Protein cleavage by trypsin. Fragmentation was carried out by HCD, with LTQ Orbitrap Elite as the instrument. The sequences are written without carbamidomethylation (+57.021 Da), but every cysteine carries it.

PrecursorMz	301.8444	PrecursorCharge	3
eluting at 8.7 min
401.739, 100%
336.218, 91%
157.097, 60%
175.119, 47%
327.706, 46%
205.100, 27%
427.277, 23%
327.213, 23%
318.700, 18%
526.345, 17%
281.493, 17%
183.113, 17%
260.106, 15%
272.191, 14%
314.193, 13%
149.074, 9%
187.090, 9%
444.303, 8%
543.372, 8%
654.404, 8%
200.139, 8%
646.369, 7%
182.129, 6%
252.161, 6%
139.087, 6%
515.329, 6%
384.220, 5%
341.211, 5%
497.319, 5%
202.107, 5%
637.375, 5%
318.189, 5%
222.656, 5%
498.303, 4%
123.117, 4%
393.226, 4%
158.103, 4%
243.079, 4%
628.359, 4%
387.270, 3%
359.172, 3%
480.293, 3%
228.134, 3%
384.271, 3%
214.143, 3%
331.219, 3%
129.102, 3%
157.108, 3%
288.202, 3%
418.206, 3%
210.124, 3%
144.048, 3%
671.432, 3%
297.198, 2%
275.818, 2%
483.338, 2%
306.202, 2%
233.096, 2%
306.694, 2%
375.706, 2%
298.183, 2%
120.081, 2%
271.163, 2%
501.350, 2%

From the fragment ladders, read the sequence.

Charge 3+ and m/z 301.8444 put the neutral mass of the precursor at 902.511 Da.

Take water plus a proton (19.018) as the start and read the y series from the C-terminus:
y1 175.119: +156.101 = R
y2 331.219: +156.100 = R
y3 444.303: +113.084 = L/I
y4 543.372: +99.069 = V
y5 671.432: +128.060 = Q
Beyond the last y ion, up to the whole peptide (MH+): 232.09 = a gap that fits M + T (order open)

What the steps support is {232.09}QVLRR; they leave the rest open. I and L are not distinguished.

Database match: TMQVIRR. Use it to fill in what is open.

232.09 Da is TM, whose residues add up to 232.088.
Peptide mass: 902.512 Da (calculated).

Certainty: almost certain
Peak labels: 175.119 y1+, 331.219 y2+, 444.303 y3+, 222.656 y3++, 543.372 y4+, 272.191 y4++, 671.432 y5+, 336.218 y5++, 401.739 y6++, 233.096 b2+, 157.108 y1-H2O+, 314.193 y2-NH3+, 427.277 y3-NH3+, 214.143 y3-NH3++, 526.345 y4-NH3+, 654.404 y5-NH3+, 327.706 y5-NH3++, 393.226 y6-NH3++, 205.100 a2+, 200.139 internal QV-CO, 228.134 internal QV, 260.106 internal MQ, 359.172 internal MQV, 497.319 internal QVIR